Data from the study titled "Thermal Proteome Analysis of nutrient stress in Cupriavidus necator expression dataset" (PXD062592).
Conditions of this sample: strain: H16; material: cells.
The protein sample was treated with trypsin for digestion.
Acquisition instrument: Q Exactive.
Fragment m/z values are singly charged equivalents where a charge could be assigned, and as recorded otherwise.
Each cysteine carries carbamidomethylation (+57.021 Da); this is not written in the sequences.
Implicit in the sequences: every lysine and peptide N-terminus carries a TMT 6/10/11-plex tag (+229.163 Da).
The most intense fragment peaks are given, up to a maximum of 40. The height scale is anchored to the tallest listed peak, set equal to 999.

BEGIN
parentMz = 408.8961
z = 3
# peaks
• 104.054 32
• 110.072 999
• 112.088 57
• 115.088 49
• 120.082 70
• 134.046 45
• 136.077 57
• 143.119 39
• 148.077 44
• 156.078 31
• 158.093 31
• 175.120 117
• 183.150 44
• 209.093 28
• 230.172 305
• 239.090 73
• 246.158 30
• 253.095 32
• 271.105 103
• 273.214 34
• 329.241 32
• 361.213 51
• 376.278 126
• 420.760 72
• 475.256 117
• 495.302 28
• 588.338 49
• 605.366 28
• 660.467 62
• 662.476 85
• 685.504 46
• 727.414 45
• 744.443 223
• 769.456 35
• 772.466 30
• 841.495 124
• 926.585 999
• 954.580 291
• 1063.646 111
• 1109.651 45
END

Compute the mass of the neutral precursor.
Neutral mass = 3 × (m/z − 1.00728) = 1223.666 Da.

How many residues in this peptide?
It has 8 residues.

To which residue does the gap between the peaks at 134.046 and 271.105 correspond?
The difference is 137.059, which corresponds to histidine (H), residue mass 137.059.

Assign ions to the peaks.
- immonium M, 104.054
- immonium H, 110.072
- immonium R-NH3, 112.088
- y_1, 134.046
- intact tag, 230.172
- y_2-H2O, 253.095
- y_2, 271.105
- b_1, 361.213
- b_2, 475.256
- b_3, 588.338
- b_4-NH3, 727.414
- b_4, 744.443
- b_5, 841.495
- a_6, 926.585
- b_6, 954.580

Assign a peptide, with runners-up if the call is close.
MNLRPLHD
Estimated confidence: 98%
Other candidates: none close

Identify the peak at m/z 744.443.
The m/z 744.443 peak is b_4, meaning the first 4 residues (MNLR), charge 1+.

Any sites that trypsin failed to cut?
Zero.

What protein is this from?
Co-chaperonin GroES (groES, Q0KDR8), residues 1 to 8.

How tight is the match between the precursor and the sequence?
The error is +1.4 ppm, given a calculated m/z of 408.8955.